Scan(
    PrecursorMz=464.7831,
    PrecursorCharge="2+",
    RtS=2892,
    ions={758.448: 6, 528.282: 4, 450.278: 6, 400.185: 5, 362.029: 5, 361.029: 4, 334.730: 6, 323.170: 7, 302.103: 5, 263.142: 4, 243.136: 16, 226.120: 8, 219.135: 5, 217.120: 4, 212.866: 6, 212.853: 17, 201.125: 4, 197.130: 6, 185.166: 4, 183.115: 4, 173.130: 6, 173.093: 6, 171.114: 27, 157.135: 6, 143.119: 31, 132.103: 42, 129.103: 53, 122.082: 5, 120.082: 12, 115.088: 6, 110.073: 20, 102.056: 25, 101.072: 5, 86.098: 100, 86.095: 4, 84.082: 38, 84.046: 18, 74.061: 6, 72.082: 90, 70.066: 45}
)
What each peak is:
- 72.082: imm(V)
- 84.046: imm(E-H2O)
- 84.082: imm(K-NH3)
- 86.098: imm(L/I)
- 101.072: imm(Q)
- 102.056: imm(E)
- 132.103: y(1)
- 143.119: a(2)
- 171.114: b(2)
- 243.136: y(2)-H2O
- 400.185: internal AAQE
- 758.448: y(7)
Matches:
* VAVKAAQEL, 90%
Modifications: none
Elemental formula: C41H73N11O13
Theoretical neutral mass: 927.5389 Da
Error: +13.7 ppm
Matched intensity: 60%
Cleavages seen: 2 of 8
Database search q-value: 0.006
Source protein: Cystathionine beta-synthase (CBS, P35520)
Protein's organism: Homo sapiens
Precursor neutral mass: 927.552 Da
Order not shown by the fragments: V1-A2, V3-E8

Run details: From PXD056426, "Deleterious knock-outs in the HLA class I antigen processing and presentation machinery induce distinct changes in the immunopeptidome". The sample material stems from Homo sapiens. Enzyme field: none; sample not digested. Precursors were fragmented using HCD; instrument: Q Exactive HF.